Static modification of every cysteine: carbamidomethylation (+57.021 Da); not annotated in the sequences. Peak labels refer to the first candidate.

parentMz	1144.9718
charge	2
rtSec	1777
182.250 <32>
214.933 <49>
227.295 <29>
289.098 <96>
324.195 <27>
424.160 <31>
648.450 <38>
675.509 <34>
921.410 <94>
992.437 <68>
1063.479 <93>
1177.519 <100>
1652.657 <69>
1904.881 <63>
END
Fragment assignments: y8 (921.410), y9 +A (992.437), y10 +A (1063.479), y11 +N (1177.519), b3 +CAG (289.098)
Candidates: {"CAGYNADCTVNAAGTACQEQK": "90%"}
Modifications: only the fixed ones | Calculated monoisotopic mass: 2287.9256 Da | Error: +1.5 ppm | Intensity explained: 55% | Bond coverage: 5 of 20 | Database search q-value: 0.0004 | Order not shown by the fragments: C1-G3, Y4-V10, G14-K21

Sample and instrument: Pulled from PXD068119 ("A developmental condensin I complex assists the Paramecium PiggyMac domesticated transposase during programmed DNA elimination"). Derived from Paramecium tetraurelia. Enzyme: trypsin. The mass spectrometer used for acquisition was timsTOF Pro 2.